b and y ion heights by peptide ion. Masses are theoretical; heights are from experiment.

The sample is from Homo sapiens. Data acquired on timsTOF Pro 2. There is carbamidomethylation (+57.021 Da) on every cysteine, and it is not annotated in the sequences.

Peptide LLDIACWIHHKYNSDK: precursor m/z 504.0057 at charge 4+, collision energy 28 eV
- (349.172) 40 (y3)
- (446.220) 46 (y7++)
- (463.215) 43 (y4)
- (526.324) 28 (b5)
- (571.291) 37 (y9++)
- (626.278) 49 (y5)
- (664.331) 42 (y10++)
- (744.346) 86 (y11++)
- (754.373) 40 (y6)
- (779.865) 100 (y12++)
- (836.407) 40 (y13++)
- (891.432) 36 (y7)
- (893.920) 57 (y14++)
- (1028.491) 13 (y8)

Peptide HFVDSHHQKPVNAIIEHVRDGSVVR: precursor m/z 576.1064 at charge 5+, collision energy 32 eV
- (285.135) 60 (b2)
- (394.722) 72 (y7++)
- (444.257) 66 (y8++)
- (499.230) 23 (b4)
- (512.786) 29 (y9++)
- (517.309) 41 (y5)
- (558.770) 37 (b9++)
- (577.307) 71 (y10++)
- (586.262) 38 (b5)
- (607.297) 23 (b10++)
- (632.336) 24 (y6)
- (633.849) 100 (y11++)
- (656.831) 42 (b11++)
- (690.391) 93 (y12++)
- (723.321) 21 (b6)
- (725.910) 52 (y13++)
- (749.371) 26 (b13++)
- (782.931) 47 (y14++)
- (788.437) 35 (y7)
- (832.466) 34 (y15++)
- (860.380) 21 (b7)
- (880.992) 47 (y16++)
- (887.506) 33 (y8)
- (1009.069) 49 (y18++)

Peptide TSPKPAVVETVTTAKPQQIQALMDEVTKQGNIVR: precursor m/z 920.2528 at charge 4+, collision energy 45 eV
- (414.235) 68 (b4)
- (507.806) 45 (y9++)
- (555.314) 67 (b11++)
- (558.336) 52 (y5)
- (572.328) 41 (y10++)
- (582.325) 66 (b6)
- (605.838) 48 (b12++)
- (656.361) 84 (b13++)
- (681.393) 48 (b7)
- (686.394) 80 (y6)
- (691.880) 52 (b14++)
- (755.927) 100 (b15++)
- (780.461) 22 (b8)
- (814.489) 27 (y7)
- (851.451) 46 (y15++)
- (868.483) 43 (b17++)
- (907.993) 40 (y16++)
- (909.504) 20 (b9)
- (915.537) 57 (y8)
- (932.512) 64 (b18++)
- (989.054) 23 (b19++)
- (1010.552) 8 (b10)
- (1014.605) 42 (y9)
- (1084.578) 70 (y19++)
- (1088.602) 41 (b21++)
- (1109.620) 67 (b11)
- (1143.648) 53 (y10)
- (1145.144) 57 (b22++)
- (1184.144) 45 (y21++)
- (1210.665) 49 (b23++)
- (1210.668) 16 (b12)
- (1258.675) 87 (y11)
- (1268.178) 85 (b24++)
- (1285.192) 79 (y23++)
- (1311.715) 31 (b13)
- (1332.699) 55 (b25++)
- (1334.726) 63 (y24++)
- (1382.753) 36 (b14)
- (1385.250) 41 (y25++)
- (1389.715) 27 (y12)

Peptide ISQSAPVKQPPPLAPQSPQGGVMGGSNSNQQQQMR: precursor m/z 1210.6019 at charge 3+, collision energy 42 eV
- (562.277) 10 (y4)
- (672.388) 100 (b13++)
- (818.394) 73 (y6)
- (939.526) 77 (b9)
- (1083.089) 27 (b22++)
- (1108.500) 47 (y21++)
- (1148.609) 52 (b23++)
- (1334.587) 60 (y12)
- (1343.768) 46 (b13)
- (1346.140) 32 (y26++)

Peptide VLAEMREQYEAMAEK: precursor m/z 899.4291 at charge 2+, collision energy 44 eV
- (276.155) 47 (y2)
- (347.193) 89 (y3)
- (478.233) 79 (y4)
- (544.280) 46 (b5)
- (549.270) 61 (y5)
- (678.313) 74 (y6)
- (957.482) 31 (b8)
- (1249.588) 56 (b10)
- (1451.666) 14 (b12)
- (1522.703) 68 (b13)
- (1651.745) 100 (b14)

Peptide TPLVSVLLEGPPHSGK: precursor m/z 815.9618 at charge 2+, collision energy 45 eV
- (291.166) 27 (y3)
- (312.192) 58 (b3)
- (411.260) 33 (b4)
- (428.225) 19 (y4)
- (498.292) 20 (b5)
- (525.278) 35 (y5)
- (597.361) 48 (b6)
- (622.331) 95 (y6)
- (679.352) 100 (y7)
- (710.445) 31 (b7)
- (808.395) 53 (y8)
- (823.529) 31 (b8)
- (921.479) 58 (y9)
- (952.571) 29 (b9)
- (1009.593) 16 (b10)
- (1034.563) 26 (y10)
- (1106.646) 15 (b11)
- (1133.631) 29 (y11)
- (1203.698) 15 (b12)
- (1220.663) 36 (y12)
- (1319.732) 22 (y13)
- (1340.757) 19 (b13)
- (1432.816) 23 (y14)

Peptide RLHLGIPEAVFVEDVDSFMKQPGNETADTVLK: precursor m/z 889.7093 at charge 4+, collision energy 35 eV
- (345.724) 51 (b6++)
- (520.335) 33 (b4)
- (543.825) 54 (b10++)
- (572.796) 75 (y11++)
- (575.340) 42 (y5)
- (577.357) 46 (b5)
- (617.359) 52 (b11++)
- (636.825) 58 (y12++)
- (646.377) 35 (y6)
- (666.893) 53 (b12++)
- (690.441) 35 (b6)
- (731.414) 100 (b13++)
- (747.425) 31 (y7)
- (788.928) 37 (b14++)
- (838.462) 25 (b15++)
- (839.927) 47 (y15++)
- (939.491) 51 (b17++)
- (987.573) 26 (b9)
- (990.491) 39 (y18++)
- (990.510) 40 (y9)
- (1047.532) 25 (y10)
- (1048.004) 42 (y19++)
- (1078.546) 77 (b19++)
- (1086.642) 30 (b10)
- (1112.526) 47 (y20++)
- (1162.060) 55 (y21++)
- (1206.623) 50 (b21++)
- (1235.594) 35 (y22++)
- (1285.128) 42 (y23++)

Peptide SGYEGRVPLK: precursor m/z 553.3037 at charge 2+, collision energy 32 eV
- (260.197) 73 (y2)
- (308.124) 83 (b3)
- (357.250) 65 (y3)
- (437.167) 37 (b4)
- (456.318) 69 (y4)
- (612.419) 38 (y5)
- (650.289) 60 (b6)
- (669.441) 63 (y6)
- (749.358) 92 (b7)
- (798.483) 71 (y7)
- (959.495) 100 (b9)
- (961.547) 35 (y8)

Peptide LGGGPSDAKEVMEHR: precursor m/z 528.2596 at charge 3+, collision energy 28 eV
- (312.178) 18 (y2)
- (336.168) 6 (y5++)
- (400.690) 2 (y6++)
- (441.220) 5 (y3)
- (456.725) 8 (b10++)
- (464.737) 10 (y7++)
- (469.241) 5 (b6)
- (500.256) 15 (y8++)
- (557.769) 9 (y9++)
- (572.261) 12 (y4)
- (584.267) 6 (b7)
- (601.285) 7 (y10++)
- (649.812) 19 (y11++)
- (655.305) 6 (b8)
- (671.329) 7 (y5)
- (678.322) 24 (y12++)
- (704.830) 5 (b14++)
- (706.833) 42 (y13++)
- (735.344) 100 (y14++)
- (783.400) 4 (b9)
- (800.372) 11 (y6)
- (912.442) 4 (b10)
- (928.467) 6 (y7)
- (999.504) 9 (y8)
- (1114.531) 10 (y9)
- (1201.563) 3 (y10)
- (1271.594) 5 (b13)

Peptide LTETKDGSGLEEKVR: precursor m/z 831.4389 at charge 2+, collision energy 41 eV
- (402.282) 100 (y3)
- (445.229) 94 (b4)
- (688.351) 78 (b6)
- (745.373) 98 (b7)
- (773.452) 81 (y6)
- (832.405) 78 (b8)
- (917.505) 21 (y8)
- (974.527) 21 (y9)
- (1089.553) 62 (y10)
- (1131.553) 82 (b11)
- (1217.648) 35 (y11)
- (1260.595) 81 (b12)
- (1388.690) 32 (b13)

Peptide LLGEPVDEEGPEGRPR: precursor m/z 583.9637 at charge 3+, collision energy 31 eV
- (227.175) 37 (b2)
- (284.197) 33 (b3)
- (413.239) 23 (b4)
- (449.230) 44 (y8++)
- (485.294) 47 (y4)
- (513.752) 39 (y9++)
- (571.265) 35 (y10++)
- (620.799) 34 (y11++)
- (669.326) 100 (y12++)
- (711.390) 19 (y6)
- (733.847) 56 (y13++)
- (762.358) 53 (y14++)
- (768.411) 34 (y7)
- (818.900) 50 (y15++)
- (897.454) 26 (y8)
- (1026.496) 36 (y9)
- (1141.523) 17 (y10)
- (1240.592) 10 (y11)
- (1337.644) 21 (y12)

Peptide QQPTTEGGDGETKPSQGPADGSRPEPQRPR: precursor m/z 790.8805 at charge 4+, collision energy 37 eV
- (257.124) 50 (b2)
- (455.225) 85 (b4)
- (590.321) 49 (y10++)
- (653.384) 9 (y5)
- (760.390) 100 (y14++)
- (824.419) 47 (y15++)
- (914.385) 61 (b9)
- (916.462) 56 (y17++)
- (991.440) 68 (b20++)

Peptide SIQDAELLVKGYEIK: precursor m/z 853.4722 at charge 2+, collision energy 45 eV
- (609.324) 69 (y5)
- (737.419) 46 (y6)
- (757.373) 19 (b7)
- (836.488) 65 (y7)
- (969.525) 100 (b9)
- (1191.698) 42 (y10)
- (1262.735) 36 (y11)
- (1377.762) 9 (y12)

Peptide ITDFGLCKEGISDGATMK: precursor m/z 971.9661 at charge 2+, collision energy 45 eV
- (330.166) 96 (b3)
- (379.201) 61 (y3)
- (507.260) 100 (y5)
- (622.286) 55 (y6)
- (709.319) 42 (y7)
- (807.371) 62 (b7)
- (822.403) 69 (y8)
- (879.424) 49 (y9)
- (935.466) 58 (b8)
- (1136.562) 50 (y11)
- (1234.614) 33 (b11)
- (1296.592) 16 (y12)
- (1436.673) 21 (b13)
- (1466.698) 42 (y14)